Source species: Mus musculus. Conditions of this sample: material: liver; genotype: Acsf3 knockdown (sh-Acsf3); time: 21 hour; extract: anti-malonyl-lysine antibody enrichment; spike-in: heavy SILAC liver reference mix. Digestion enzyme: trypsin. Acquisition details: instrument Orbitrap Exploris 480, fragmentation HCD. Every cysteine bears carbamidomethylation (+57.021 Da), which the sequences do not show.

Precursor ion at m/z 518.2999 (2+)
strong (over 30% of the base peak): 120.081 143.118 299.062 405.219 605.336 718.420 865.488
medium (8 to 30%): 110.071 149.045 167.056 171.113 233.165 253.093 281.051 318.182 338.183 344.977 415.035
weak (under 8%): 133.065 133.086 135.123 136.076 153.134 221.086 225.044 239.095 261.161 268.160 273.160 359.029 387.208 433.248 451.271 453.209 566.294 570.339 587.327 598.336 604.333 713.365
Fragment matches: immonium H 110.071 | immonium F 120.081 | y_1-18 135.123 | a_2 143.118 | y_1 153.134 | b_2 171.113 | int. LF-28 233.165 | int. HD 253.093 | int. LF 261.161 | y_2 268.160 | b_3 318.182 | int. SIH 338.183 | y_3-18 387.208 | y_3 405.219 | y_7(2+) 433.248 | int. SIHD 453.209 | y_5-18 587.327 | y_5 605.336 | y_6 718.420 | y_7 865.488
Sequences that fit:
* GLFISIHDK(+6), 99%
Modifications: a heavy SILAC label on K9
Calculated monoisotopic mass: 1034.5856 Da
Error: -0.3 ppm
Share of listed intensity explained: 76%
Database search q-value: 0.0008
Protein match: NADP-dependent malic enzyme (Me1, P06801)
Protein positions: 122-130
Species: Mus musculus
Neutral mass: 1034.585 Da
Residues the ladder does not order: G1-L2, S5-I6